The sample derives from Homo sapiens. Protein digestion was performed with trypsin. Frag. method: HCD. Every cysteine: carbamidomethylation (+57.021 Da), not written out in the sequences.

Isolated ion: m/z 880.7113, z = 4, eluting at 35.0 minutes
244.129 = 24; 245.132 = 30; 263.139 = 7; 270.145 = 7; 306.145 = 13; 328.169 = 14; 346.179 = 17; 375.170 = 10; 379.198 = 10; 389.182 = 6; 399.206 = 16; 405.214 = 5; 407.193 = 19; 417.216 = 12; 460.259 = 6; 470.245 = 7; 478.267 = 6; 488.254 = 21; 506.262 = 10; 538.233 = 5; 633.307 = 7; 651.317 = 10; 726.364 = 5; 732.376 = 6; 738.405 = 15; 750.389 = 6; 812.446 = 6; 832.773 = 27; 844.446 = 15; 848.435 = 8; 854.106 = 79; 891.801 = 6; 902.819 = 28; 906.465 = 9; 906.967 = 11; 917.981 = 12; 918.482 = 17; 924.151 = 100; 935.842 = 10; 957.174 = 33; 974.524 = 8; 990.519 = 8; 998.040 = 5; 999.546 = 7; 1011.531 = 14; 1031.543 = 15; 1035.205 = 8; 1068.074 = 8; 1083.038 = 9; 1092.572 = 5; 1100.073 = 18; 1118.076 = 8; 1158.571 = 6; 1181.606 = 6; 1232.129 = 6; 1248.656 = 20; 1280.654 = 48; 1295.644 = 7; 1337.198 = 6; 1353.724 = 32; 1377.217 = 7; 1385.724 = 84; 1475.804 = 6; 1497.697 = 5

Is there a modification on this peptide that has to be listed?
Yes. Mods: oxidation on M20.

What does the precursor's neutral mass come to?
A neutral mass of 3518.816 Da follows from (m/z − 1.00728) × 4.

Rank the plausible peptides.
#1 MITAAYVPLPTYHNLFPDSM(+15.99)TATQLLVPSRR, very high

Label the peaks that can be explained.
{"244.129": "int. TAA", "245.132": "b2", "263.139": "int. YV", "306.145": "int. AAY", "328.169": "b3-H2O", "346.179": "b3", "399.206": "b4-H2O", "405.214": "int. AAYV", "407.193": "int. TAAY", "417.216": "b4", "460.259": "a5", "470.245": "b5-H2O", "488.254": "b5", "633.307": "b6-H2O", "651.317": "b6", "732.376": "b7-H2O", "738.405": "y13²⁺", "750.389": "b7", "812.446": "y15-CH4SO²⁺", "844.446": "y15²⁺", "854.106": "y22³⁺", "891.801": "y23³⁺", "917.981": "y16²⁺", "918.482": "y16²⁺+i", "924.151": "y24³⁺", "957.174": "y25³⁺", "974.524": "y17²⁺", "999.546": "y18-CH4SO²⁺", "1011.531": "y26³⁺", "1031.543": "y18²⁺", "1035.205": "y27³⁺", "1068.074": "y19-CH4SO²⁺", "1092.572": "y29³⁺", "1100.073": "y19²⁺", "1181.606": "y20²⁺", "1232.129": "y21²⁺", "1248.656": "y22-CH4SO²⁺", "1280.654": "y22²⁺", "1337.198": "y23²⁺", "1353.724": "y24-CH4SO²⁺", "1377.217": "y24-NH3²⁺", "1385.724": "y24²⁺", "1475.804": "y13"}